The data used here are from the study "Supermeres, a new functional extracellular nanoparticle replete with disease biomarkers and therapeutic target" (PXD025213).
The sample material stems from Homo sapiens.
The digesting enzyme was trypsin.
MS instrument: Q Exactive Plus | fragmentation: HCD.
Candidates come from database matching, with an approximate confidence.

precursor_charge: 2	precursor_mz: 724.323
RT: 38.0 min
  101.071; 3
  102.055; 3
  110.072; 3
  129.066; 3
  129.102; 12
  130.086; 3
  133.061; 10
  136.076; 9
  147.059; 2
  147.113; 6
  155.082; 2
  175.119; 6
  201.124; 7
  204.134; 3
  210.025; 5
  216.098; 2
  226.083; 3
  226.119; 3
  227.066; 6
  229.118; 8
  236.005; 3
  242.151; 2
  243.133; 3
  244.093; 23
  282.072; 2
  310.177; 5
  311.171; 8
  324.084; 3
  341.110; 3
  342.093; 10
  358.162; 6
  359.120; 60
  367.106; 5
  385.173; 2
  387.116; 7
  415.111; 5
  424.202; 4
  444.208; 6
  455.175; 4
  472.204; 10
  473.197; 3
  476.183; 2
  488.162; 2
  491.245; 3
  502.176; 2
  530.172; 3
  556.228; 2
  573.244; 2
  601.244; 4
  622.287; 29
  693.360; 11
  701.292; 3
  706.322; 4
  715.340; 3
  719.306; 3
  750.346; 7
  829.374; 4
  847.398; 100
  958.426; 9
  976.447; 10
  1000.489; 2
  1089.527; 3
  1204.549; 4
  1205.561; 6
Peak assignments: 101.071 (imm(Q)) | 102.055 (imm(E)) | 129.066 (int. GA) | 129.102 (y1-H2O) | 130.086 (y1-NH3) | 147.113 (y1) | 155.082 (int. PG) | 201.124 (y2-NH3) | 216.098 (a2) | 226.083 (b2-H2O) | 226.119 (int. PGA) | 227.066 (b2-NH3) | 229.118 (int. DL) | 243.133 (int. LE) | 244.093 (b2) | 341.110 (b3-H2O) | 342.093 (b3-NH3) | 358.162 (int. DLE) | 359.120 (b3) | 424.202 (y9^2) | 444.208 (a4) | 455.175 (b4-NH3) | 472.204 (b4) | 476.183 (int. PSM[+31.9898]GA) | 601.244 (b5) | 622.287 (y6) | 750.346 (y8) | 847.398 (y9) | 958.426 (y10-H2O) | 976.447 (y10) | 1089.527 (y11) | 1204.549 (y12) | 1205.561 (y12 isotope)
Suggested sequence: DQDLEPGAPSM[+31.9898]GAK, high, 85%
Modified residues: dioxidation on M11 | Formula: C58H94N16O25S | Matched intensity: 74% | Cleavages seen: 7 of 13 | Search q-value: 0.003 | Observed mass: 1446.631 Da